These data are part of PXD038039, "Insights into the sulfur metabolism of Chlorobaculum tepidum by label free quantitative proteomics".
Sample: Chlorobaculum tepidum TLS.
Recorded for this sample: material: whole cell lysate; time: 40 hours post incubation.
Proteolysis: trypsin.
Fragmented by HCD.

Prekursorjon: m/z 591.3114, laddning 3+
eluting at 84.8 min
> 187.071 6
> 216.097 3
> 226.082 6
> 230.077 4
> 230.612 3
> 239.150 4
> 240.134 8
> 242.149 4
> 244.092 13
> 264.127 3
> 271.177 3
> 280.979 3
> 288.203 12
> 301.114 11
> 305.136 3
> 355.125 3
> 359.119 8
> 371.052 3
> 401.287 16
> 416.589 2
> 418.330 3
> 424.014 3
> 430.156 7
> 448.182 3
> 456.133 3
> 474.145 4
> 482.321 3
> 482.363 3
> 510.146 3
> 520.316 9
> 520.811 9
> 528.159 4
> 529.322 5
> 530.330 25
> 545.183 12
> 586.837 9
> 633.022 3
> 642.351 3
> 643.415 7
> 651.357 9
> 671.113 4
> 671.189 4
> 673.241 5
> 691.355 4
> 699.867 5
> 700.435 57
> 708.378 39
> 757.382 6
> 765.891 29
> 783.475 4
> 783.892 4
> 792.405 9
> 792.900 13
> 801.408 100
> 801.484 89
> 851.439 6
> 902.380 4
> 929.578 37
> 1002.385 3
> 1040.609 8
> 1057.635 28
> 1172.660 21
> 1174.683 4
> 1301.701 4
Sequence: AVADNEDQKTGIEIIR (prob. 0.99)
PTMs: none | Share of listed intensity explained: 85% | Cleavages seen: 13 of 15 | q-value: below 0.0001 | Protein: Chaperonin GroEL (groEL, Q8KF02) | Protein positions: 429-444 | Observed mass: 1770.912 Da
Ion assignments: 187.071 [int AD], 216.097 [int NE-CO], 226.082 [int NE-H2O], 230.077 [int DN], 242.149 [b3], 244.092 [int NE], 271.177 [y2-NH3], 288.203 [y2], 301.114 [int ADN], 359.119 [int DNE], 401.287 [y3], 430.156 [int ADNE], 474.145 [int DNED], 520.316 [y9-H2O++], 520.811 [y9-NH3++], 529.322 [y9++], 530.330 [y4], 586.837 [y10++], 642.351 [y11-H2O++], 643.415 [y5], 651.357 [y11++], 699.867 [y12-NH3++], 700.435 [y6], 708.378 [y12++], 757.382 [y13-NH3++], 765.891 [y13++], 783.475 [y7-H2O], 792.405 [y14-H2O++], 792.900 [y14-NH3++], 801.408 [y14++], 801.484 [y7], 929.578 [y8], 1040.609 [y9-NH3], 1057.635 [y9], 1172.660 [y10], 1301.701 [y11]